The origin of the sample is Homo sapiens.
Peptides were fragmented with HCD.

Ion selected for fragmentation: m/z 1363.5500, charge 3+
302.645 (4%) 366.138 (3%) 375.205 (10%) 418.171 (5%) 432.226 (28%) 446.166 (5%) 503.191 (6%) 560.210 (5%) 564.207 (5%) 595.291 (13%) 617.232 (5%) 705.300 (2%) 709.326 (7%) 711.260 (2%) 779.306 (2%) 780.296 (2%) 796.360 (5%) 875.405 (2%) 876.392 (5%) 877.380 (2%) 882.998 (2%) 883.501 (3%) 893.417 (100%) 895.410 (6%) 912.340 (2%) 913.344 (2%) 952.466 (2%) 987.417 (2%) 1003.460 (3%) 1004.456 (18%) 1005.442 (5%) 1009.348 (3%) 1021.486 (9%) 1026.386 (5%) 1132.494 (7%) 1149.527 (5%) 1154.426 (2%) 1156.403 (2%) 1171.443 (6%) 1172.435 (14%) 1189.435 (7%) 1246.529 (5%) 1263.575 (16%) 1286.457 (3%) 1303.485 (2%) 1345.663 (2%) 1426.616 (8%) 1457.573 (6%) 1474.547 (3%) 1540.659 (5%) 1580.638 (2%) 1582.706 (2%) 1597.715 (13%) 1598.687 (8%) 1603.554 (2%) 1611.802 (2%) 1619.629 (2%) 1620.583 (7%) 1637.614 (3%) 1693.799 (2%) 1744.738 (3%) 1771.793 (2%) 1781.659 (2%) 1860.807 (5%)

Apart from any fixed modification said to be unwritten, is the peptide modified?
No, none to report.

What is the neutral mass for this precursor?
From (m/z − 1.00728) × 3 we get 4087.628 Da.

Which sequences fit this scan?
QGGGYGGGYDNYGGGNYGSGNYNDFGNYNQQPSNYGPMK - high

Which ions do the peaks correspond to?
375.205 [y3] | 432.226 [y4] | 446.166 [b5-NH3] | 503.191 [b6-NH3] | 560.210 [b7-NH3] | 595.291 [y5] | 617.232 [b8-NH3] | 705.300 [y12-NH3²⁺] | 709.326 [y6] | 779.306 [b9-H2O] | 780.296 [b9-NH3] | 796.360 [y7] | 875.405 [y8-H2O] | 876.392 [y8-NH3] | 893.417 [y8] | 912.340 [b10] | 987.417 [y17²⁺] | 1003.460 [y9-H2O] | 1004.456 [y9-NH3] | 1009.348 [b11-NH3] | 1021.486 [y9] | 1026.386 [b11] | 1132.494 [y10-NH3] | 1149.527 [y10] | 1171.443 [b12-H2O] | 1172.435 [b12-NH3] | 1189.435 [b12] | 1246.529 [y11-NH3] | 1263.575 [y11] | 1286.457 [b14-NH3] | 1303.485 [b14] | 1426.616 [y12] | 1474.547 [b16] | 1540.659 [y13] | 1580.638 [y29-NH3²⁺] | 1597.715 [y14] | 1619.629 [b17-H2O] | 1620.583 [b17-NH3] | 1637.614 [b17] | 1744.738 [y15] | 1781.659 [b19]

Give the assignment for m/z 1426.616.
m/z: 1426.616 | Ion: y12 | Description: the last 12 residues (YNQQPSNYGPMK), charge 1+